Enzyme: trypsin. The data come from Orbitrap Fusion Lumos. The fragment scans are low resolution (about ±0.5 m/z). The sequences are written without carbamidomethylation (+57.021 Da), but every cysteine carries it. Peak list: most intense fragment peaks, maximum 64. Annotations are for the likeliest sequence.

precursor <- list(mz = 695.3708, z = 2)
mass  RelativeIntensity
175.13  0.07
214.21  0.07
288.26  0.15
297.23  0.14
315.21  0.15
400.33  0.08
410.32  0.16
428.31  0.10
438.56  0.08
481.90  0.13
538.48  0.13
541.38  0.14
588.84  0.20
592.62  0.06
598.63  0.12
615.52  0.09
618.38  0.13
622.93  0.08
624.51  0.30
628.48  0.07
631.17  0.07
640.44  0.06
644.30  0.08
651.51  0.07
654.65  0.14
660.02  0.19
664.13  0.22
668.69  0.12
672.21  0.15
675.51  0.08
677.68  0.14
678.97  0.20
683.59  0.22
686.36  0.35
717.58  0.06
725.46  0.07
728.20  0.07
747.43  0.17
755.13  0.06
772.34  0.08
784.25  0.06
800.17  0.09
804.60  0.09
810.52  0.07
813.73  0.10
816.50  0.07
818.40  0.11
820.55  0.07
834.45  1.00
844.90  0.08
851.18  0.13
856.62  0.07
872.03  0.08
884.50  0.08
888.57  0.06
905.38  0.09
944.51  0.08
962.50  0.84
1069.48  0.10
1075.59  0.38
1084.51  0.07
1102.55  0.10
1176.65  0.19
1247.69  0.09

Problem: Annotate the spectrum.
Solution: 175.13 [y1], 288.26 [y2], 618.38 [y5], 747.43 [y6], 834.45 [y7], 962.50 [y8], 481.90 [y8²⁺], 1075.59 [y9], 1176.65 [y10], 588.84 [y10²⁺], 1247.69 [y11], 624.51 [y11²⁺], 660.02 [y12²⁺], 214.21 [b3], 315.21 [b4], 428.31 [b5], 772.34 [b8], 1102.55 [b11], 816.50 [y7-H2O], 944.51 [y8-H2O], 297.23 [b4-H2O], 410.32 [b5-H2O], 1084.51 [b11-H2O], 538.48 [y9²⁺ or b6-H2O], 615.52 [y11-H2O²⁺ or a7], 686.36 [precursor-H2O²⁺]

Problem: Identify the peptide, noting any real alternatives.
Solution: AAATLKSENSEIR
P(correct): 0.99

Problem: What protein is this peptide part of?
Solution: Protein disulfide-isomerase (P4HB, A0A6J0VCC3), residues 73 to 85.